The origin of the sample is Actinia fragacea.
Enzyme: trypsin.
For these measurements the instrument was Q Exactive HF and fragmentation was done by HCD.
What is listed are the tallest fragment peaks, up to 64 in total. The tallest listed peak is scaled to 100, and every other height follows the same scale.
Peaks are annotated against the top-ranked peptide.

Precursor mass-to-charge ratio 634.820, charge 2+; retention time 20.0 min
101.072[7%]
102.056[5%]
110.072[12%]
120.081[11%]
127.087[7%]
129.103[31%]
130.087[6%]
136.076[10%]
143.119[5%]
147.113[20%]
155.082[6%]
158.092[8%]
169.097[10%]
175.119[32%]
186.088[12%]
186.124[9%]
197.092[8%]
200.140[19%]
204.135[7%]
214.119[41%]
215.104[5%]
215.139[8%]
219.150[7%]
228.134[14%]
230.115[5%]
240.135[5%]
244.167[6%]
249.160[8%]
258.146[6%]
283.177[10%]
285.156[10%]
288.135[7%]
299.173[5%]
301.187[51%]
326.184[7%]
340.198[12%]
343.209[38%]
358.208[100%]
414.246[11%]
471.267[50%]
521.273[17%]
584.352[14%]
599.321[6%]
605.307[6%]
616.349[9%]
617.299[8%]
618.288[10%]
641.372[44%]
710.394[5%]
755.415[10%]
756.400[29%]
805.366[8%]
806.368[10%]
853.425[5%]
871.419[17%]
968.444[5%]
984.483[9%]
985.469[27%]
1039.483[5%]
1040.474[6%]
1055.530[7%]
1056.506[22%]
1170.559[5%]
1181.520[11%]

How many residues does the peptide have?
13 residues long.

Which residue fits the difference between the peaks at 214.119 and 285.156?
The peaks are 71.037 apart, matching alanine (A) with residue mass 71.037.

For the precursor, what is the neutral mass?
Computed: 1267.625 Da. Method: (m/z − 1.00728) × 2.

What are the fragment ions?
175.119 [y1 +R], 343.209 [y3 +PA], 414.246 [y4 +A], 471.267 [y5 +G], 584.352 [y6 +L], 641.372 [y7 +G], 755.415 [y8 +N], 984.483 [y10 +ND], 1055.530 [y11 +A], 214.119 [b2 +VN], 285.156 [b3 +A], 158.092 [y1-NH3], 326.184 [y3-NH3], 197.092 [b2-NH3], 186.124 [a2], 228.134 [int(GLG)], 240.135 [int(APA)], 299.173 [int(GLGA)]

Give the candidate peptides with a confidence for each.
VNANDNGLGAPAR (very strong, 99%)